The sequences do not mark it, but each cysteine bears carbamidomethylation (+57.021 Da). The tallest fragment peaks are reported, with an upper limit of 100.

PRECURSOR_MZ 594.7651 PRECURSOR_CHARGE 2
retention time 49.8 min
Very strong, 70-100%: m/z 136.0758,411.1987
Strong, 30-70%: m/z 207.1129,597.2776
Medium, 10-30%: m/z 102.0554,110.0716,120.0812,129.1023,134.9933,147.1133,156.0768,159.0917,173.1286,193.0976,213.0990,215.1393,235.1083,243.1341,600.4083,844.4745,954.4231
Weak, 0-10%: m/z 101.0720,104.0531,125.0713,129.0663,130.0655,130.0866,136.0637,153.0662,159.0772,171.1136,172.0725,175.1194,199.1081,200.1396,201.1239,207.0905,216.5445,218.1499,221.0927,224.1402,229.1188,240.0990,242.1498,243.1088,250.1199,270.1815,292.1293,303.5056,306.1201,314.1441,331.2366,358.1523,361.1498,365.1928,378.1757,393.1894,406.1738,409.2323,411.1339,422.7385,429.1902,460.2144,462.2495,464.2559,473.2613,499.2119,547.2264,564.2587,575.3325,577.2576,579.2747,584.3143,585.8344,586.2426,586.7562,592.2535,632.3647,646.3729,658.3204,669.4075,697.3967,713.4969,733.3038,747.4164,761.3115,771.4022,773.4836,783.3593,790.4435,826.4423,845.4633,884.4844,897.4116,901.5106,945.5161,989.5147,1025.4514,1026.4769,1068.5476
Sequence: YAGNWWPTGH [confident, 99%]
Chemical formula: C57H69N15O14; Monoisotopic mass: 1187.5148 Da; Intensity explained: 54%; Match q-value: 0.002; Observed mass: 1187.516 Da; Peptide ends: one end was not made by the enzyme; Residues the ladder does not order: none
Peak annotations:
- 411.1987: y4
- 136.0758: Y immonium
- 207.1129: a2
- 597.2776: y5
- 235.1083: b2
- 156.0768: y1
- 159.0917: W immonium
- 213.0990: y2
- 954.4231: y8
- 110.0716: H immonium
- 314.1441: y3
- 393.1894: y4-H2O
- 292.1293: b3
- 1025.4514: y9
- 358.1523: internal GNW
- 783.3593: y6
- 171.1136: internal PT-CO
- 406.1738: b4
- 199.1081: internal PT
- 564.2587: a5
- 243.1088: internal AGN
- 592.2535: b5
- 579.2747: y5-H2O
- 129.0663: internal AG
- 101.0720: internal AG-CO
- 897.4116: y7
- 378.1757: a4
- 159.0772: internal TG
- 172.0725: internal GN
- 761.3115: b6-NH3
- 429.1902: internal AGNW

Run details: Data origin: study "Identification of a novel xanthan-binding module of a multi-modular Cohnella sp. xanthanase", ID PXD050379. Organism(s): Cohnella sp. Sample details: strain: 56 VKM B-36720; genome: JAZDQE000000000; material: culture supernatant (secretome); extract: in-gel tryptic digest. The digest was prepared with trypsin. Peptides were fragmented with HCD and the spectra were recorded on Q Exactive HF.